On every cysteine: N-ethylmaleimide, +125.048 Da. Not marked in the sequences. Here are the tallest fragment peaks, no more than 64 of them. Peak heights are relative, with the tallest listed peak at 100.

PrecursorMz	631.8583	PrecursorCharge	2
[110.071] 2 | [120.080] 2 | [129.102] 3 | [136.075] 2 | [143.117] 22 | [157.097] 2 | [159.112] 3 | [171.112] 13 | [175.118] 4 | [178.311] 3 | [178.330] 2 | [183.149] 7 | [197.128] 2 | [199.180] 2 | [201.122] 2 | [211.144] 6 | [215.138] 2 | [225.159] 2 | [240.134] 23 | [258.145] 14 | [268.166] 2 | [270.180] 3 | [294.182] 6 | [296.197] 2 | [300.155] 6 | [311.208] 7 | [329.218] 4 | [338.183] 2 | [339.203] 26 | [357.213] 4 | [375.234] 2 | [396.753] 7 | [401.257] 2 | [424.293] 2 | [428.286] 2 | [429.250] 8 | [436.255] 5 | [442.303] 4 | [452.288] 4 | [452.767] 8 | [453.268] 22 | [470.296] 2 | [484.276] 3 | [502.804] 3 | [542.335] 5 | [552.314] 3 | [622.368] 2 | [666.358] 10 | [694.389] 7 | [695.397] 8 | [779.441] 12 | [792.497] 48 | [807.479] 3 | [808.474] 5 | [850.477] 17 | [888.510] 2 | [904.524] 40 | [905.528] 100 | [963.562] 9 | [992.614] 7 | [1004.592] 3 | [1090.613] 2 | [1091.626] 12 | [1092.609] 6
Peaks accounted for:
143.117: a2
850.477: y7
171.112: b2
779.441: y6
666.358: y5
963.562: y8
300.155: b3
1092.609: y9
175.118: y1
484.276: b5
552.314: y4
136.075: imm. Y
338.183: y2
Best match: GLELALNTLYR (firm)
Modifications: none
Elemental formula: C57H95N15O17
Precursor mass error: -0.8 ppm
Share of listed intensity explained: 20%
Bonds covered: 8 of 10
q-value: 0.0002
Observed mass: 1261.702 Da
Likely co-fragmented peptide: GVLSLPPAVAPIK, charge 2, m/z 631.40; its peaks: b2 157.097, b3 270.180, b4 357.213, y4 428.286, b5 470.296, y8 792.497, y10 992.614

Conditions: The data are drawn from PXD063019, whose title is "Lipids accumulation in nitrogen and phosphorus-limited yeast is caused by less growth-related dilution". The study covers Yarrowia lipolytica and Rhodotorula toruloides. Recorded for this sample: strain: IFO0880; material: cells; method: label-free data-dependent acquisition, Orbitrap Fusion Lumos. The protein sample was treated with trypsin for digestion. Note that fragmentation was by HCD.